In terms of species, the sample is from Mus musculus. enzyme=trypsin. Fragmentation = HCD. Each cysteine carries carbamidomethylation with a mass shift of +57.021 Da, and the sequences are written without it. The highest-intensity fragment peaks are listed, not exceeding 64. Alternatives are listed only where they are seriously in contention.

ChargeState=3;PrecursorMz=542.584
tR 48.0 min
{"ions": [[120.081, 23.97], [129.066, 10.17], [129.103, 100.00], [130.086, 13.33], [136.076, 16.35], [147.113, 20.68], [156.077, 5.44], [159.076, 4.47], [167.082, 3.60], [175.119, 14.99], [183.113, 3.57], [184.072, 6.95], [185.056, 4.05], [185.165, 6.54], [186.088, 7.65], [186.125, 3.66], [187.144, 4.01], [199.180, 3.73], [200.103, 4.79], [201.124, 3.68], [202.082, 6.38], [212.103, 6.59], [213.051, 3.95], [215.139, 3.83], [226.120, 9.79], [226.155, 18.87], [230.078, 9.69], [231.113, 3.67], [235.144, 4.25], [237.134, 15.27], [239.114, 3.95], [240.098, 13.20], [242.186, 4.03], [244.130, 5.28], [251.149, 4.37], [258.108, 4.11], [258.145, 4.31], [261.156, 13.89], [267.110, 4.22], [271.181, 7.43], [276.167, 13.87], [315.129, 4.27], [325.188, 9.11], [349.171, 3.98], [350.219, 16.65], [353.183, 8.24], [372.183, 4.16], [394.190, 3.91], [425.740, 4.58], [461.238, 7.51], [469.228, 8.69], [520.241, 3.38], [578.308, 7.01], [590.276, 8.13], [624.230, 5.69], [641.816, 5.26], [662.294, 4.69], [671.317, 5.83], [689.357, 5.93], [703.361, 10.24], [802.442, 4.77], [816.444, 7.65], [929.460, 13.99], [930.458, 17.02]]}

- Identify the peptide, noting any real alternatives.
  #1 NDNAEEHLLEAENK (prob. 99%)

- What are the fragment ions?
  129.10 [y_1-H2O], 130.09 [y_1-NH3], 147.11 [y_1], 202.08 [a_2], 213.05 [b_2-NH3], 230.08 [b_2], 244.13 [y_2-NH3], 261.16 [y_2], 372.18 [y_3-H2O], 461.24 [y_4], 590.28 [y_5], 641.82 [y_11 2+], 703.36 [y_6], 816.44 [y_7]